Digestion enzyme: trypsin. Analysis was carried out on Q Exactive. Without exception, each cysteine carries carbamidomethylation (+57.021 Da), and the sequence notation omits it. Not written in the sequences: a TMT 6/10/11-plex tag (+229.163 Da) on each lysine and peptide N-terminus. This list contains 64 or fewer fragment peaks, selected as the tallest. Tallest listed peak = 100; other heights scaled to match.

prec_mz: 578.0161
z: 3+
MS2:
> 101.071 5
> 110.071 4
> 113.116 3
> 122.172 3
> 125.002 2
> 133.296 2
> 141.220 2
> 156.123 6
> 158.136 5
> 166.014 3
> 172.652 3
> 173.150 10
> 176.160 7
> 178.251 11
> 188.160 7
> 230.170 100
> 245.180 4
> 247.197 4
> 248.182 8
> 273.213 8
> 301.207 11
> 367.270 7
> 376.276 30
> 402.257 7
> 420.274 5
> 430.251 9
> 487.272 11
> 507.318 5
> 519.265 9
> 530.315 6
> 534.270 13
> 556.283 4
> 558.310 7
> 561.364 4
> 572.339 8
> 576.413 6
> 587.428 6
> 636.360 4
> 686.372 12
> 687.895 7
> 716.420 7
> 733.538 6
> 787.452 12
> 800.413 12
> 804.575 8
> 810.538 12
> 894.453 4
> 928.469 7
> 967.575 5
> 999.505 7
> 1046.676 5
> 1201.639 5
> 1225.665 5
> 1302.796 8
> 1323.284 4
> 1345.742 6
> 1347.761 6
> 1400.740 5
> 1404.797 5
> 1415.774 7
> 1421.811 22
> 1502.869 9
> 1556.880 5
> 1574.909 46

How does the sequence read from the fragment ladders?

The precursor at m/z 578.0161 with charge 3+ has a neutral mass of 1731.026 Da.

y ions: C-terminus first, starting mass water plus a proton (19.018):
y1 376.276: +357.258 = K(+229.16)
y2 733.538: +357.262 = K(+229.16)
y3 804.575: +71.037 = A
y5 1046.676: +242.101 = a mass that would fit N + Q
y ion 1302.796: +256.120 = perhaps Q + Q
Step from the last y ion to MH+: 429.24 = a mass that would fit A + E, after taking off the terminal +229.16

b series read N-terminus first; origin at a proton (1.007):
b1 301.207: +300.200 = A with the terminal +229.16
b2 430.251: +129.044 = E
b3 487.272: +57.021 = G
b4 558.310: +71.038 = A
b5 686.372: +128.062 = Q
b6 800.413: +114.041 = N
b7 928.469: +128.056 = Q
b8 999.505: +71.036 = A
Beyond the last b ion, up to the whole peptide (MH+, less water): 714.52 = perhaps K(+229.16) + K(+229.16)

With a calculated mass of 1731.025 Da, AEGAQNQAKK is the matched peptide.

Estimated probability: 99%
Peak identities: 101.071 [imm(Q)], 230.170 [whole tag], 273.213 [a1], 301.207 [b1], 367.270 [y2(2+)], 376.276 [y1], 402.257 [a2], 430.251 [b2], 487.272 [b3], 530.315 [a4], 558.310 [b4], 572.339 [parent-NH3(3+)], 686.372 [b5], 716.420 [y9(2+)], 733.538 [y2], 800.413 [b6], 804.575 [y3], 928.469 [b7], 999.505 [b8], 1046.676 [y5], 1302.796 [y8]